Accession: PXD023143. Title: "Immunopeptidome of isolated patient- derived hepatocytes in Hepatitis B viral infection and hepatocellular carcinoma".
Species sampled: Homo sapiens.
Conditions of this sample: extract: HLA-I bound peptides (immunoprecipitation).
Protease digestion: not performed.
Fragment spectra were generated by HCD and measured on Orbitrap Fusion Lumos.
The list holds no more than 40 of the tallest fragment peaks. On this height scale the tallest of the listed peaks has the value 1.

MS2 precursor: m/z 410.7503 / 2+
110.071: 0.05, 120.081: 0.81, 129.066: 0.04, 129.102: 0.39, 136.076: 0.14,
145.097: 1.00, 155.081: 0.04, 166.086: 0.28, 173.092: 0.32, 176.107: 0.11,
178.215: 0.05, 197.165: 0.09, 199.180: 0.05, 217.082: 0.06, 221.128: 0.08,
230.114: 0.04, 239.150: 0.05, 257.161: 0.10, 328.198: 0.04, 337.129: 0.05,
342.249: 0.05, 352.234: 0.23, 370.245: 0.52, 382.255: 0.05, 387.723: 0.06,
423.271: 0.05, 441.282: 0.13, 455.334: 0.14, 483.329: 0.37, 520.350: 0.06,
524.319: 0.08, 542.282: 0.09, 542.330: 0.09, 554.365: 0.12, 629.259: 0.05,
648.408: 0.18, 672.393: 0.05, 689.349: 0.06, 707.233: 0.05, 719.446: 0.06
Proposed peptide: TAGAKLLF
Est. probability: 99%
Mods: none
Precursor error: +0.7 ppm
Intensity explained: 59%
Bonds covered: 6 of 7
Protein: Signal transducer and activator of transcription 2 (STAT2, P52630)
Location: 263-270
Neutral mass: 819.486 Da
Stretches of unproven order: K5-L6
Marked peaks: 145.097 = a2 | 120.081 = imm. F | 370.245 = internal-GAKL | 173.092 = b2 | 166.086 = y1 | 648.408 = y6 | 257.161 = internal-GAK | 542.330 = b6 | 524.319 = b6-H2O | 719.446 = y7 | 520.350 = y4 | 155.081 = b2-H2O | 230.114 = b3 | 129.066 = internal-AG | 328.198 = internal-AGAK